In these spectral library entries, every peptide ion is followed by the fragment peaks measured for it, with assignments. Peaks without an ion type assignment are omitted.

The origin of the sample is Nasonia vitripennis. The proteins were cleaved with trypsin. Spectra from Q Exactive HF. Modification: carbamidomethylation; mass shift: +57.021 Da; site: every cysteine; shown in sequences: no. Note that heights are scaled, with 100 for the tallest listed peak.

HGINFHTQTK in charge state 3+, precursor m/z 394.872
* 84.045 4 = imm Q-NH3
* 84.081 70 = imm K-NH3
* 86.097 21 = imm L/I
* 87.056 4 = imm N
* 101.108 4 = imm K
* 110.071 100 = imm H
* 120.081 23 = imm F
* 129.102 60 = y1-H2O
* 130.086 17 = y1-NH3
* 143.118 12 = internal GI-CO
* 147.112 17 = y1
* 171.112 2 = internal GI
* 195.088 12 = b2
* 230.113 7 = internal TQ
* 230.151 4 = y2-H2O
* 248.160 10 = y2
* 285.155 5 = internal GIN
* 290.160 4 = b3-H2O
* 307.665 6 = y5^2
* 308.171 10 = b3
* 331.161 4 = internal TQT
* 353.674 7 = b6^2
* 358.207 2 = y3-H2O
* 359.190 4 = y3-NH3
* 381.197 2 = y6^2
* 388.867 5 = parent-H2O^3
* 389.199 7 = parent-NH3^3
* 404.200 8 = b7^2
* 422.214 16 = b4
* 459.223 5 = b8-H2O^2
* 459.719 4 = b8-NH3^2
* 468.224 5 = b8^2
* 477.267 18 = y4
* 514.271 6 = y9-H2O^2
* 523.273 4 = y9^2
* 541.286 10 = a5
* 569.284 18 = b5
* 596.311 4 = y5-H2O
* 614.321 6 = y5
* 761.392 2 = y6
* 875.435 2 = y7
Certainty: 0.99

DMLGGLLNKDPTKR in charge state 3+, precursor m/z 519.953
* 175.119 39 = y1
* 219.079 100 = a2
* 228.134 22 = internal LGG
* 247.074 53 = b2
* 251.158 8 = y4^2
* 486.285 13 = y8^2
* 501.313 77 = y4
* 571.336 13 = y10^2
* 599.847 83 = y11^2
* 616.344 16 = y5
* 647.873 10 = y12-NH3^2
* 656.390 75 = y12^2
* 744.427 14 = y6
* 858.480 22 = y7
Certainty: 0.99

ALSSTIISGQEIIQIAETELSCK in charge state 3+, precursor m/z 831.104
* 173.129 16 = internal LS-CO
* 185.128 40 = b2
* 197.128 12 = internal TI-H2O
* 201.123 19 = internal LS
* 215.139 13 = internal TI
* 242.149 19 = internal IQ
* 307.142 18 = y2
* 394.175 34 = y3
* 402.160 13 = internal SGQE
* 442.226 19 = b5-H2O
* 507.260 21 = y4
* 555.315 21 = b6-H2O
* 573.320 18 = b6
* 636.298 16 = y5
* 737.344 35 = y6
* 866.391 46 = y7
* 937.427 100 = y8
* 1050.510 49 = y9
* 1069.537 14 = b11-H2O
* 1087.563 36 = b11
* 1160.543 14 = y10-H2O
* 1161.557 22 = y10-NH3
* 1178.573 35 = y10
* 1200.636 21 = b12
* 1291.662 29 = y11
Certainty: 0.99